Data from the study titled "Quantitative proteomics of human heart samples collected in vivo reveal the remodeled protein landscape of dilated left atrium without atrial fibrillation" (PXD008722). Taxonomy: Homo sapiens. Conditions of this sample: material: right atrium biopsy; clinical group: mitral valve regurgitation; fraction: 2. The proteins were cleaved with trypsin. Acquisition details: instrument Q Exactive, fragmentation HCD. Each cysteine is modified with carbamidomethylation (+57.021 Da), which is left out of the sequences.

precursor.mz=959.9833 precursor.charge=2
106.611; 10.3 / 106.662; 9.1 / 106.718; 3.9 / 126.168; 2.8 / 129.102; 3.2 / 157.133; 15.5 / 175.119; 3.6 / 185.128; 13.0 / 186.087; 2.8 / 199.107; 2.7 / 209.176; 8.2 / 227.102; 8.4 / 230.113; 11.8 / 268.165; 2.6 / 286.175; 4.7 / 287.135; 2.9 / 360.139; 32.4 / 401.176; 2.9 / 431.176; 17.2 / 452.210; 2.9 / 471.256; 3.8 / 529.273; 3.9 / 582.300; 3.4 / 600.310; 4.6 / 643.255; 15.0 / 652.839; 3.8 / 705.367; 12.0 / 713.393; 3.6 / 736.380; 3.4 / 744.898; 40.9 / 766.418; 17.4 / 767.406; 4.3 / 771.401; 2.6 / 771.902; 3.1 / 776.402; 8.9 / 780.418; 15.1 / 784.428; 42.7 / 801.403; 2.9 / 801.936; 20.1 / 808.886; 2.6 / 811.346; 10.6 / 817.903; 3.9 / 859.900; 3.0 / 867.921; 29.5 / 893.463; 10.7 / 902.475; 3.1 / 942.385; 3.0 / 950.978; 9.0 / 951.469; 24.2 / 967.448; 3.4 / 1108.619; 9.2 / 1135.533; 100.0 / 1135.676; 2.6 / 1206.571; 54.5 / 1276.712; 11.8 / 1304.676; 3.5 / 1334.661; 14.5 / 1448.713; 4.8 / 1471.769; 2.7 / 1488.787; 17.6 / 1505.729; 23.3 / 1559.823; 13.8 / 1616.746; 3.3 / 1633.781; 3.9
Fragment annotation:
ion	m/z
y(3)	360.139
y(4)	431.176
y(6)	643.255
y(8)	811.346
y(9)	967.448
y(11)	1135.533
y(12)	1206.571
y(13)	1334.661
y(14)	1448.713
y(15)	1505.729
y(16)	1633.781
y(17)++	867.921
b(2)	185.128
b(3)	286.175
b(5)	471.256
b(7)	713.393
b(8)	784.428
b(11)	1108.619
b(13)	1276.712
b(15)	1488.787
b(15)++	744.898
b(16)	1559.823
b(16)++	780.418
b(18)++	893.463
y(16)-NH3++	808.886
b(3)-H2O	268.165
b(8)-H2O	766.418
b(8)-NH3	767.406
b(15)-NH3	1471.769
b(15)-NH3++	736.380
b(16)-NH3++	771.902
a(2)	157.133
p-H2O++	950.978
p-NH3++	951.469
QG internal	186.087
PE-CO internal	199.107
PE internal	227.102
TQ internal	230.113
TQG internal	287.135
TQGN internal	401.176
PAPDA internal	452.210
Peptide matches:
1. AITQGNKAPARPAPDAPED [0.99]
PTMs: none
Theoretical neutral mass: 1917.9545 Da
Share of listed intensity explained: 83%
Backbone bonds with an ion: 13 of 18
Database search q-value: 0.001
Protein match: Myosin-binding protein C, cardiac-type (MYBPC3, Q14896)
Protein positions: 686-704
Measured neutral mass: 1917.952 Da
Termini: one end was not made by the enzyme
Order taken from the database: A1-I2, P9-A10, P12-A13, P14-D15, P17-E18